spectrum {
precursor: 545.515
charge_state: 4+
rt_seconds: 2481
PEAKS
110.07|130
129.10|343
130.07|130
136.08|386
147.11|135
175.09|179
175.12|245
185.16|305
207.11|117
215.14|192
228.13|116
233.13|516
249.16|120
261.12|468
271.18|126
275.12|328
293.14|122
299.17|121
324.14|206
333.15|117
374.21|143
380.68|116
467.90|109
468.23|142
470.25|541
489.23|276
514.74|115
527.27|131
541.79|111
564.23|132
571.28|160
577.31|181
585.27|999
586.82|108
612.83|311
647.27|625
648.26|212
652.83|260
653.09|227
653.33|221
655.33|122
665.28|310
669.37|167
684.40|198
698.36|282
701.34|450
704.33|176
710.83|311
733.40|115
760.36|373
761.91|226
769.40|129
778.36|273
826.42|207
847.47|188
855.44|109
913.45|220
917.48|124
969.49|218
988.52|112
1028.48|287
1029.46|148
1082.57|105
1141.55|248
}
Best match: HHSMATLPYLDSGALDGTHR
Certainty: very high, 99%
Lower-ranked matches: nothing close
Protein match: CMP-N-acetylneuraminate-beta-galactosamide-alpha-2,3-sialyltransferase 2 (ST3GAL2, Q16842)
Position in protein: 28-47
Precursor neutral mass: 2178.031 Da
Stretches of unproven order: S3-A5, P8-Y9, G13-A14, G17-H19
What each peak is: 110.07 [H immonium]; 136.08 [Y immonium]; 175.12 [y1]; 215.14 [int(TL)]; 233.13 [int(PY-CO)]; 261.12 [int(PY)]; 275.12 [b2]; 293.14 [y5²⁺]; 324.14 [b6-H2O²⁺]; 333.15 [b6²⁺]; 374.21 [int(LPY)]; 380.68 [b7-H2O²⁺]; 467.90 [y13³⁺]; 468.23 [y13³⁺ isotope]; 470.25 [y4]; 489.23 [int(PYLD)]; 514.74 [y10²⁺]; 564.23 [b5]; 571.28 [y11²⁺]; 585.27 [y5]; 647.27 [b6-H2O]; 665.28 [b6]; 698.36 [y6]; 701.34 [y13²⁺]; 760.36 [b7-H2O]; 778.36 [b7]; 826.42 [y8]; 913.45 [y9]; 1028.48 [y10]; 1141.55 [y11]

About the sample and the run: Derived from Homo sapiens. MS2 fragmentation method: HCD.